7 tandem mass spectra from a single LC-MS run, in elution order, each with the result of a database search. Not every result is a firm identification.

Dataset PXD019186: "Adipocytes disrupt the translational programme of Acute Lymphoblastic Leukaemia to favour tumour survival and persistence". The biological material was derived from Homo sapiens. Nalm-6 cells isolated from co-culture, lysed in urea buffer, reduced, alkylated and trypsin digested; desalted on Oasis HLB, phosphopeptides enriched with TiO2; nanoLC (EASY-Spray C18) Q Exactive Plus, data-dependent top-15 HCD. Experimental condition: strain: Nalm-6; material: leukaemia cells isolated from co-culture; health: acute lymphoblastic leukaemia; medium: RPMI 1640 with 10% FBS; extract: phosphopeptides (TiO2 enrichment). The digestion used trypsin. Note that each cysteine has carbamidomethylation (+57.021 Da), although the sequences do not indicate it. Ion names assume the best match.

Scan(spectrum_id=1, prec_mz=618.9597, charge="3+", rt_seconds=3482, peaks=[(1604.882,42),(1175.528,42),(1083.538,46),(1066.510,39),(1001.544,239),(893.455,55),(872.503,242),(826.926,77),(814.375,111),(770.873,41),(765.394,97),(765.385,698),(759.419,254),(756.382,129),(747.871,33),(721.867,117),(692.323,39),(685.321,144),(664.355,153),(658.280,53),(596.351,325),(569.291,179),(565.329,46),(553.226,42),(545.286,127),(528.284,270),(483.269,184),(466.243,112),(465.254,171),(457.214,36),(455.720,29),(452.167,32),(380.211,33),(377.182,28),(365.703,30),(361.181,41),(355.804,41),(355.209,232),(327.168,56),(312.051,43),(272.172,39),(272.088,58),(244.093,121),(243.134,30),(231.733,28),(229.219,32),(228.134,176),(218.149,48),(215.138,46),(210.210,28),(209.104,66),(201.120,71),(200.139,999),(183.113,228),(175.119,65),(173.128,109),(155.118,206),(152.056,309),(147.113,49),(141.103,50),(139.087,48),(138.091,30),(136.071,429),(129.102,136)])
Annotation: 147.113 is y1 | 218.149 is y2 | 355.209 is y3 | 483.269 is y4 | 596.351 is y5 | 759.419 is y6 | 380.211 is y6++ | 872.503 is y7 | 1001.544 is y8 | 565.329 is y9++ | 814.375 is y13++ | 228.134 is b2 | 129.102 is y1-H2O | 201.120 is y2-NH3 | 465.254 is y4-H2O | 466.243 is y4-NH3 | 664.355 is y11-H3PO4++ | 721.867 is y12-H3PO4++ | 765.385 is y13-H3PO4++ | 200.139 is a2 | 209.104 is int(HA) | 215.138 is int(EL-CO) | 243.134 is int(EL)
Putative peptide: NLSDS[+79.9663]EKELYIQHAK
ID confidence: secure
Molecular formula: C77H124N21O30P
Monoisotopic mass: 1853.8561 Da
Cleavages seen: 10 of 14

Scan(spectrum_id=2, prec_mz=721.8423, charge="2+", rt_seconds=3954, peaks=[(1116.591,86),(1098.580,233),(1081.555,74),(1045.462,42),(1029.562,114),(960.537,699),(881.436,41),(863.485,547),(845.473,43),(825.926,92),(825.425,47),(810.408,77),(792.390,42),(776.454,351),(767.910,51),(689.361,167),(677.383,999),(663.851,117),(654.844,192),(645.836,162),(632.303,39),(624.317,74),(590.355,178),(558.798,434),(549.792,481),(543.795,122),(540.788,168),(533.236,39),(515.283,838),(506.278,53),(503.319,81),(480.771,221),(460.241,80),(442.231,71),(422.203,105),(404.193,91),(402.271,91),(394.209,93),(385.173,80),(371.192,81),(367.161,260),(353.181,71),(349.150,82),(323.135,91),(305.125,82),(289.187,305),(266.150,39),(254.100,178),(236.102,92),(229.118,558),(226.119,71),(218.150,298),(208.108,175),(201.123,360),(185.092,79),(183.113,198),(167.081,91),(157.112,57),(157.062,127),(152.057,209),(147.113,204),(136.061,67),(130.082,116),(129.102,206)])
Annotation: 147.113 is y1 | 218.150 is y2 | 289.187 is y3 | 402.271 is y4 | 503.319 is y5 | 590.355 is y6 | 677.383 is y7 | 776.454 is y8 | 863.485 is y9 | 960.537 is y10 | 480.771 is y10++ | 229.118 is b2 | 129.102 is y1-H2O | 845.473 is y9-H2O | 1029.562 is y11-H3PO4 | 515.283 is y11-H3PO4++ | 1116.591 is y12-H3PO4 | 558.798 is y12-H3PO4++ | 385.173 is b4-H3PO4 | 201.123 is a2 | 167.081 is int(PS-H2O) | 185.092 is int(PS) | 371.192 is int(PSVS)
Putative peptide: LDSS[+79.9663]PSVSSTLAAK
ID confidence: secure
Molecular formula: C57H100N15O26P
Monoisotopic mass: 1441.6702 Da
Cleavages seen: 11 of 13

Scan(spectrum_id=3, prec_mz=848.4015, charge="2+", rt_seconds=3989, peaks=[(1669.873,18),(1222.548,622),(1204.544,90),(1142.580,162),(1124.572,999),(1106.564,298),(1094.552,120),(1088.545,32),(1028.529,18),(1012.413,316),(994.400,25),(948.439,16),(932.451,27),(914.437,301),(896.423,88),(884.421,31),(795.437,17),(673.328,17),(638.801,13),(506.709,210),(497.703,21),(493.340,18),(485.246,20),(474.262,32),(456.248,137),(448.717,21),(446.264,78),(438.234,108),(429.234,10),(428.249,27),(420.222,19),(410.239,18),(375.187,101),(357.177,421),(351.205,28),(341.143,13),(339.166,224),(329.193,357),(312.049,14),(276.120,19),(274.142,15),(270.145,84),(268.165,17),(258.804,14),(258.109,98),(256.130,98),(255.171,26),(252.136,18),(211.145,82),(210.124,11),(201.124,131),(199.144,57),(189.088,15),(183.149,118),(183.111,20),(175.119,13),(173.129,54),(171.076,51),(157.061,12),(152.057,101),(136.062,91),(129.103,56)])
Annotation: 175.119 is y1 | 329.193 is y3 | 1012.413 is y10 | 506.709 is y10++ | 1222.548 is y12 | 201.124 is b2 | 375.187 is b4 | 474.262 is b5 | 485.246 is y5-H3PO4 | 673.328 is y7-H3PO4 | 914.437 is y10-H3PO4 | 994.400 is y10-H2O | 497.703 is y10-H2O++ | 1124.572 is y12-H3PO4 | 1204.544 is y12-H2O | 183.111 is b2-H2O | 270.145 is b3-H2O | 357.177 is b4-H2O | 456.248 is b5-H2O | 173.129 is a2 | 446.264 is a5 | 171.076 is int(TS-H2O) | 183.149 is int(PL-CO) | 189.088 is int(TS) | 211.145 is int(PL) | 256.130 is int(SSV-H2O) | 258.109 is int(TSS-H2O) | 274.142 is int(SSV) | 276.120 is int(TSS)
Putative peptide: VTSSVPLPSGSTSS[+79.9663]PGR
ID confidence: probable
Not ruled out: VTSSVPLPSGSTS[+79.9663]SPGR [outside chance]
The site of the modification is ambiguous.
Molecular formula: C67H115N20O29P
Monoisotopic mass: 1694.7876 Da
Cleavages seen: 6 of 16

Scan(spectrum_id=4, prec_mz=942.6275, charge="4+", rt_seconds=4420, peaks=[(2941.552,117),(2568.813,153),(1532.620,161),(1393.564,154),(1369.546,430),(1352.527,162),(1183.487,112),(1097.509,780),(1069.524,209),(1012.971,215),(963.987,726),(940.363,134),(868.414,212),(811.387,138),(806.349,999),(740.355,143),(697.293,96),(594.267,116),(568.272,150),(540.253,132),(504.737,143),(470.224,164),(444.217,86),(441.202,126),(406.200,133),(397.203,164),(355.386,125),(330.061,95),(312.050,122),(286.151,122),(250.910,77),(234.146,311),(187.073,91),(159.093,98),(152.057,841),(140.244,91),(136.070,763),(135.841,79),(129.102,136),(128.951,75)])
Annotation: 234.146 is y2 | 397.203 is y3 | 568.272 is y5 | 1183.487 is y10 | 1369.546 is y12 | 1532.620 is y13 | 286.151 is b2 | 740.355 is b7 | 811.387 is b8 | 406.200 is b8++ | 868.414 is b9 | 470.224 is b10++ | 1097.509 is b12 | 129.102 is y1-H2O | 1352.527 is y12-NH3 | 504.737 is b11-H2O++ | 540.253 is b12-H2O++ | 1069.524 is a12 | 159.093 is immonium W
Putative peptide: REPGGWGAGASAPVEDDS[+79.9663]DAETYGEENDEQGNYSK
ID confidence: uncertain
Not ruled out: REPGGWGAGAS[+79.9663]APVEDDSDAETYGEENDEQGNYSK [uncertain]
The site of the modification is ambiguous.

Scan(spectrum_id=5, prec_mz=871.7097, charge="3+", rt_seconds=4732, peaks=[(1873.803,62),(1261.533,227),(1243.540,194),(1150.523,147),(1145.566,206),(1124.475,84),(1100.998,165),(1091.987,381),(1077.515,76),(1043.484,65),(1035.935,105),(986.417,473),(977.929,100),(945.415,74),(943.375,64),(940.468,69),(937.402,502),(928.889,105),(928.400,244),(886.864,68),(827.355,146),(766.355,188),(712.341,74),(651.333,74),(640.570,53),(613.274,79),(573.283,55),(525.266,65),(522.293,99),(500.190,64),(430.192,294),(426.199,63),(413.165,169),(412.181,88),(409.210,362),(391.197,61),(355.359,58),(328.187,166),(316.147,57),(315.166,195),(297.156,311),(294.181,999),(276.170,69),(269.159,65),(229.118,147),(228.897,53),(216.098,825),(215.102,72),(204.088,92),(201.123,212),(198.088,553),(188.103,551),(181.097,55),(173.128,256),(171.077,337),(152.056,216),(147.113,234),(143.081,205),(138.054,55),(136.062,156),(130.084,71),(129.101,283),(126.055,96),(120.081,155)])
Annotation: 147.113 is y1 | 294.181 is y2 | 409.210 is y3 | 522.293 is y4 | 651.333 is y5 | 766.355 is y6 | 1035.935 is y17++ | 216.098 is b2 | 315.166 is b3 | 430.192 is b4 | 129.101 is y1-H2O | 130.084 is y1-NH3 | 276.170 is y2-H2O | 391.197 is y3-H2O | 1124.475 is y10-H3PO4 | 1261.533 is y11-H3PO4 | 1873.803 is y16-H3PO4 | 937.402 is y16-H3PO4++ | 1043.484 is y18-H3PO4++ | 1100.998 is y19-H3PO4++ | 1150.523 is y20-H3PO4++ | 198.088 is b2-H2O | 297.156 is b3-H2O | 412.181 is b4-H2O | 413.165 is b4-NH3 | 525.266 is b5-H2O | 188.103 is a2 | 173.128 is int(TV-CO) | 201.123 is int(TV) | 215.102 is int(VD) | 229.118 is int(DL) | 328.187 is int(VDL) | 500.190 is int(TTCH) | 120.081 is immonium F
Putative peptide: NTVDLVTTCHIHS[+79.9663]SSDDEIDFK
ID confidence: uncertain
Not ruled out: NTVDLVTTCHIHSS[+79.9663]SDDEIDFK [outside chance]; NTVDLVTTCHIHSSS[+79.9663]DDEIDFK [outside chance]
The site of the modification is ambiguous.

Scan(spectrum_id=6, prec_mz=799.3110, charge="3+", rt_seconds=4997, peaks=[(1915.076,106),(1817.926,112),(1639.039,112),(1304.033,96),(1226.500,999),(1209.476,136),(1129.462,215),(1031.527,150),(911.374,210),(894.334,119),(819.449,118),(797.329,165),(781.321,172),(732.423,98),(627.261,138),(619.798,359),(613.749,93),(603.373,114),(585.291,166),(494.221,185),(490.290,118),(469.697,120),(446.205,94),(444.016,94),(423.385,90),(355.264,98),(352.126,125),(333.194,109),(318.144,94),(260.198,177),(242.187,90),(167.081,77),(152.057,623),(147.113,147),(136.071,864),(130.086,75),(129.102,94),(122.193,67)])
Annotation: 494.221 is y4 | 797.329 is y7 | 911.374 is y8 | 1226.500 is y11 | 613.749 is y11++ | 1209.476 is y11-NH3 | 627.261 is b6-H3PO4 | 318.144 is int(PGY) | 446.205 is int(PGYQ)
Putative peptide: NSMT[+79.9663]PNPGYQPSMNTSDMMGR
ID confidence: favoured
Not ruled out: NS[+79.9663]MTPNPGYQPSMNTSDMMGR [outside chance]
The site of the modification is ambiguous.

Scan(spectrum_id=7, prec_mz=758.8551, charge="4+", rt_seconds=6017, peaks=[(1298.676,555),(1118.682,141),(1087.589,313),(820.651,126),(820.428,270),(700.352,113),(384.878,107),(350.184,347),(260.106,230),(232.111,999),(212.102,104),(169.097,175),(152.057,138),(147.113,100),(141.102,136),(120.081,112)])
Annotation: 147.113 is y1 | 820.428 is y6 | 1087.589 is y9 | 1298.676 is y11 | 260.106 is b2 | 232.111 is a2 | 141.102 is int(PA-CO) | 169.097 is int(PA) | 212.102 is int(PN) | 120.081 is immonium F
Putative peptide: CVPAPGAGASGGTS[+79.9663]PSATQPNPAVFIFEHK
ID confidence: outside chance
Not ruled out: CVPAPGAGASGGTSPS[+79.9663]ATQPNPAVFIFEHK [outside chance]; CVPAPGAGAS[+79.9663]GGTSPSATQPNPAVFIFEHK [outside chance]; CVPAPGAGASGGT[+79.9663]SPSATQPNPAVFIFEHK [outside chance]
The site of the modification is ambiguous.